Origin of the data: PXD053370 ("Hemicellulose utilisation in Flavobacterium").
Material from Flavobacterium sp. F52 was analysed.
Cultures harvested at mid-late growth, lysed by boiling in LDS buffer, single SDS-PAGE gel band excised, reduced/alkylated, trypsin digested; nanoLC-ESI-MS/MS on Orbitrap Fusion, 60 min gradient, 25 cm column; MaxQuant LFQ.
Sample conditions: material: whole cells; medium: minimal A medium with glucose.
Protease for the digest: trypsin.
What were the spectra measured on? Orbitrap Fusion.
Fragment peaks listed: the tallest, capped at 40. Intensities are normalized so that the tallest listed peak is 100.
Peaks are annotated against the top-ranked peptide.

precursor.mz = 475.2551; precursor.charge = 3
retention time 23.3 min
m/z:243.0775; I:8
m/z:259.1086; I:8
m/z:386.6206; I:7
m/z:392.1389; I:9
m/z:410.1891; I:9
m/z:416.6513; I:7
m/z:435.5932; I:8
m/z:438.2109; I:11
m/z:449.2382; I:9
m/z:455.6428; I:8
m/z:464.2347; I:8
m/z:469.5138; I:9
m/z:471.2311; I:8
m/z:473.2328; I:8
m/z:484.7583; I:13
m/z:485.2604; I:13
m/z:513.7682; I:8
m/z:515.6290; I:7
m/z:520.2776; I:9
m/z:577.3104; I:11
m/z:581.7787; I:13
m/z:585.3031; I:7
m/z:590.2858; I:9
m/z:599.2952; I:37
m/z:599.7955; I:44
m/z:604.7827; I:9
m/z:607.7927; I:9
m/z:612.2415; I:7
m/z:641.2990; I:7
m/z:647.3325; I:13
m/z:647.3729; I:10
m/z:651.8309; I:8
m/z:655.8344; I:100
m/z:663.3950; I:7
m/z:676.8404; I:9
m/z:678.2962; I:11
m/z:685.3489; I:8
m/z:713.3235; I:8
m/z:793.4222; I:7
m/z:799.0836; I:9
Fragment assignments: {"484.7583": "y8²⁺", "599.2952": "y10²⁺ +DN", "655.8344": "y11²⁺ +L", "793.4222": "b7", "590.2858": "y10-H2O²⁺", "647.3325": "y11-NH3²⁺", "485.2604": "y8²⁺ iso1", "599.7955": "y10²⁺ iso1"}
Possible sequences:
1) ILDNHSLEQLNK: highly likely
Molecular formula: C61H102N18O21
Calculated mass: 1422.7467 Da
Precursor mass error: -2.3 ppm
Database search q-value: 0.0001
Neutral mass: 1422.743 Da